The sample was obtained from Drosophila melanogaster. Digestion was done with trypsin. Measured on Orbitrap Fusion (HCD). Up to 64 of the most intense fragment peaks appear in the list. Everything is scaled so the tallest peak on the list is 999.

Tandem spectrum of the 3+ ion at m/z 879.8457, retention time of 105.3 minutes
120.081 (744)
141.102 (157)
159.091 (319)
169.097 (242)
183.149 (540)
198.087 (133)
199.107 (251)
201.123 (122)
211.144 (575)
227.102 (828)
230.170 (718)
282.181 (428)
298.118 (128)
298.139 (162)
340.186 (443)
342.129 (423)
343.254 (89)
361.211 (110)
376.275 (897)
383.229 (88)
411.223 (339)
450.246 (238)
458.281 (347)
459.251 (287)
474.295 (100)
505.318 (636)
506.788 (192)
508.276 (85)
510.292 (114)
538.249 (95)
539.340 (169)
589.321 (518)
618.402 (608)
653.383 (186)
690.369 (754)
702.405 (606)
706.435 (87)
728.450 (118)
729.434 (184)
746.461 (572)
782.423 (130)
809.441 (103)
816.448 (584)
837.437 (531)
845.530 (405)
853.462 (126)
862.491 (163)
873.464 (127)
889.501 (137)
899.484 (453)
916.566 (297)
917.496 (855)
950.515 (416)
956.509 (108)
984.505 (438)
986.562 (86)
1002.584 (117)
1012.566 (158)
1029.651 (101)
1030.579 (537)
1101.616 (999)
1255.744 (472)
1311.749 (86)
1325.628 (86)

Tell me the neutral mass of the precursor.
2636.515 Da, the result of (m/z minus 1.00728) times 3.

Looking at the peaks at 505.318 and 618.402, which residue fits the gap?
Observed difference: 113.084. Matching residue: leucine or isoleucine (L/I). Residue mass: 113.084.

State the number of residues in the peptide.
20 residues in total.

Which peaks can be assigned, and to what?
{"y1": 376.275, "y2": 505.318, "y3": 618.402, "y4": 746.461, "y5": 845.530, "y6": 916.566, "y7": 1029.651, "y9": 1255.744, "b1": 343.254, "b2": 458.281, "b3": 589.321, "b4": 702.405, "b5": 816.448, "b6": 917.496, "b7": 1030.579, "b8": 1101.616, "b10": 1311.749, "y4-H2O": 728.450, "y4-NH3": 729.434, "b6-H2O": 899.484, "b7-H2O": 1012.566, "a6": 889.501, "a7": 1002.584, "internal AP-CO": 141.102, "internal AP": 169.097, "internal PL-CO": 183.149, "internal PE-CO": 199.107, "internal PL": 211.144, "internal PE": 227.102, "internal LAP": 282.181, "internal APE": 298.139, "internal PEL": 340.186, "internal TLAP": 383.229, "internal LAPE": 411.223, "internal PLAPE": 508.276, "internal PELAV": 510.292, "intact tag": 230.170}

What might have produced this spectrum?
{"[+229.1629]-LDMINTLAPLAPELAVQLEK[+229.1629]": "very strong, 99%"}